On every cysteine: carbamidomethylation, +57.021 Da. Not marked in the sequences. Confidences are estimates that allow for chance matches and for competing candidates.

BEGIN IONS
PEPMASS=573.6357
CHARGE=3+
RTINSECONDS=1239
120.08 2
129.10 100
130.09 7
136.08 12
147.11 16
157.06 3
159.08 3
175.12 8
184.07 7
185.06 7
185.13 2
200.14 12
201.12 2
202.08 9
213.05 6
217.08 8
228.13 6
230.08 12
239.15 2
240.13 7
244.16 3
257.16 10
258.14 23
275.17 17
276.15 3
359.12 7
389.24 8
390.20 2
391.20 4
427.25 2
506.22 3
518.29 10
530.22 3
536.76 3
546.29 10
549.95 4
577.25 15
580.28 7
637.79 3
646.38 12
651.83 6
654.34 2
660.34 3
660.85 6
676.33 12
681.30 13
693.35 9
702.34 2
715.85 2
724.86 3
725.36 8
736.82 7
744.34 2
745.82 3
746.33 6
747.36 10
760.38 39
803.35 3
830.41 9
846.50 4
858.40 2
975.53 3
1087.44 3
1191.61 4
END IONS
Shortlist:
1. AKAEQSEETVKEITR (confidence 99%)
Modified residues: none
Mass error: +0.4 ppm
Share of listed intensity explained: 21%
Bond coverage: 10 of 14
Protein: Vacuolar protein sorting-associated protein 53 homolog (A0A7M7G5K0)
Position in protein: 116-130
Taxon: Nasonia vitripennis
Residues whose order the peaks leave open: S6-E7, T9-V10, E12-T14
Identified fragments: 175.12 y1; 200.14 b2; 518.29 y4; 549.95 y14+++; 646.38 y5; 651.83 y11-NH3++; 660.34 y11++; 715.85 y12-H2O++; 724.86 y12++; 744.34 b7; 760.38 y13++; 846.50 y7; 975.53 y8; 1191.61 y10
Another precursor seems to contribute: NDESDSNQHFGVDQK/3 at m/z 573.91, with 147.11 y1; 230.08 b2; 359.12 b3; 546.29 y5; 693.35 y6; 830.41 y7

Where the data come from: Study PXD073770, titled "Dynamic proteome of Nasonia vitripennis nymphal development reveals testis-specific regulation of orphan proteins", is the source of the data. Organism(s): Nasonia vitripennis. The peptides come from proteins digested with trypsin. Instrument | Q Exactive HF.